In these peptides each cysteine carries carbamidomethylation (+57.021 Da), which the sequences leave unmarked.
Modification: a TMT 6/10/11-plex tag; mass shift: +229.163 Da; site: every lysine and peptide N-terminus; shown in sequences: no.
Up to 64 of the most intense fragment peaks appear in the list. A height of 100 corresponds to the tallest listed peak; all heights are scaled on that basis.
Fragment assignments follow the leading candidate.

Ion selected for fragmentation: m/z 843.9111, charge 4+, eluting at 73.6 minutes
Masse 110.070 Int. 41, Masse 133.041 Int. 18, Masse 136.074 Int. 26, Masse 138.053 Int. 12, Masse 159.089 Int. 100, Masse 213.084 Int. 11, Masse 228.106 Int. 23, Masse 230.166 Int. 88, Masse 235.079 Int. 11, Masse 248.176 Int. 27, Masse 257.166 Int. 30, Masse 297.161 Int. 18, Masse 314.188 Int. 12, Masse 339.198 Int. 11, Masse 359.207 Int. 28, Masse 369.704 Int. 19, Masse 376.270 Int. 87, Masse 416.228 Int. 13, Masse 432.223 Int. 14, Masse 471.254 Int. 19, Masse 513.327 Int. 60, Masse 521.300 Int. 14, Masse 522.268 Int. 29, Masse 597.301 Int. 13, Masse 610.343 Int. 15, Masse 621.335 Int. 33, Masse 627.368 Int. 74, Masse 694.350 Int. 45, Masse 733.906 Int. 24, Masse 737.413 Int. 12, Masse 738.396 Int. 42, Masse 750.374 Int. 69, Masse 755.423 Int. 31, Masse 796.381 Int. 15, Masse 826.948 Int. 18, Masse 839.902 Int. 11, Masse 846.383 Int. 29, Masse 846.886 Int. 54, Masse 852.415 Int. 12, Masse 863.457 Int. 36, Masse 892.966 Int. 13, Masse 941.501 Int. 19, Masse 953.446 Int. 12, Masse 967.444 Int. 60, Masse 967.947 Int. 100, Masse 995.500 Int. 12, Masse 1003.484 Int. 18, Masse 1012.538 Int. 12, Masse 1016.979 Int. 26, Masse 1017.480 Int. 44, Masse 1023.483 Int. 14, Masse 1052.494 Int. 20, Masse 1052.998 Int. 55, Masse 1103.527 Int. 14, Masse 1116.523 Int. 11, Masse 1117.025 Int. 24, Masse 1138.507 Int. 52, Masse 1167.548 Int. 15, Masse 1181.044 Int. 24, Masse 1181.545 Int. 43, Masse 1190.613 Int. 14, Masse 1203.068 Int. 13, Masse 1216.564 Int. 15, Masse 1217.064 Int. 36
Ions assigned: 110.070 (immonium H), 133.041 (immonium C(cam)), 136.074 (immonium Y), 159.089 (immonium W), 213.084 (internal PD), 230.166 (whole tag), 257.166 (y2²⁺), 314.188 (y3²⁺), 359.207 (b1), 369.704 (y4-NH3²⁺), 376.270 (y1), 471.254 (y5²⁺), 513.327 (y2), 522.268 (b2), 610.343 (y3-NH3), 621.335 (b3), 627.368 (y3), 737.413 (y4-H2O), 738.396 (y4-NH3), 750.374 (b4), 755.423 (y4), 846.383 (b13²⁺), 846.886 (b13²⁺ iso1), 863.457 (b5), 941.501 (y5), 967.444 (b15²⁺), 967.947 (b15²⁺ iso1), 995.500 (y6-NH3), 1012.538 (y6), 1016.979 (b16²⁺), 1017.480 (b16²⁺ iso1), 1023.483 (b6), 1052.494 (b17²⁺), 1116.523 (b18²⁺), 1117.025 (b18²⁺ iso1), 1138.507 (b7), 1181.044 (b19²⁺), 1181.545 (b19²⁺ iso1), 1216.564 (b20²⁺), 1217.064 (b20²⁺ iso1)
Putative peptide: EYVELCN[+0.9840]GAGRPDLEVAQEAWQNHK [95%]
Mods: deamidation on N7 | Chemical formula: C141[13C]8H228N38[15N]2O47S | Calculated monoisotopic mass: 3371.6610 Da | Precursor mass error: -13.6 ppm | Share of listed intensity explained: 77% | Backbone bonds with an ion: 18 of 24 | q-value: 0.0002 | Protein: Ubiquitin carboxyl-terminal hydrolase 11 (Usp11, Q99K46) | Location: 371-395 | Taxon: Mus musculus | Residues whose order the peaks leave open: G8-D13, L14-E15

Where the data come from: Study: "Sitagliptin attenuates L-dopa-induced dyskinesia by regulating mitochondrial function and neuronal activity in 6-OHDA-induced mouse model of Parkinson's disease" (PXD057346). The sample under study is from Mus musculus. Conditions of this sample: run type: fraction series; material: striatum; mixed conditions: vehicle + L-dopa and sitagliptin + L-dopa; fraction: fraction 09. Enzymatic digestion was performed using trypsin. Instrument: Orbitrap Exploris 240; fragmentation: HCD.